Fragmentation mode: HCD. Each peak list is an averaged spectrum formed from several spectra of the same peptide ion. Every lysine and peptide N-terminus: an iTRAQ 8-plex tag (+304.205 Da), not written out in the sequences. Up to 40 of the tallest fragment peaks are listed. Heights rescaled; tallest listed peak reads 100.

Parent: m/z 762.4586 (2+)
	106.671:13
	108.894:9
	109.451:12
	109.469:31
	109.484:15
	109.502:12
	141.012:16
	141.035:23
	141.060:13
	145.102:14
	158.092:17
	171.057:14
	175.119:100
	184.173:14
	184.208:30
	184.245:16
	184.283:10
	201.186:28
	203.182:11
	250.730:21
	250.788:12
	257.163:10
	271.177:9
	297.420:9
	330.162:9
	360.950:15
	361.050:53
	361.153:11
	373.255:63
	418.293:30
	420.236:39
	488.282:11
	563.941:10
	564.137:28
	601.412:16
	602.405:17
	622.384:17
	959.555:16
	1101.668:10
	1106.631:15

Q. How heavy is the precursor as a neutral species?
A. It comes to 1522.903 Da, via (m/z − 1.00728) × 2.

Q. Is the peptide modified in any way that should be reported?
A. Negative.

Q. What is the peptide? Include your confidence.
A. LFGVTTLDVVR
Reliability: 99%

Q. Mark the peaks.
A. y1-17 at 158.092; y1 at 175.119; y2-17 at 257.163; internal TLD at 330.162; y3 at 373.255; b1 at 418.293; y4 at 488.282; b3 at 622.384; y9 at 959.555; y10 at 1106.631

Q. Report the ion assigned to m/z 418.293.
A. The peak at m/z 418.293 belongs to b1, i.e. the first residue (L), charge 1+.

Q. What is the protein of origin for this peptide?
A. Malate dehydrogenase, chloroplastic (At3g47520, Q9SN86), residues 224 to 234; the same sequence is also encoded elsewhere (other genes: 2).

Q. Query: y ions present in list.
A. y1, y3, y4, y9 and y10.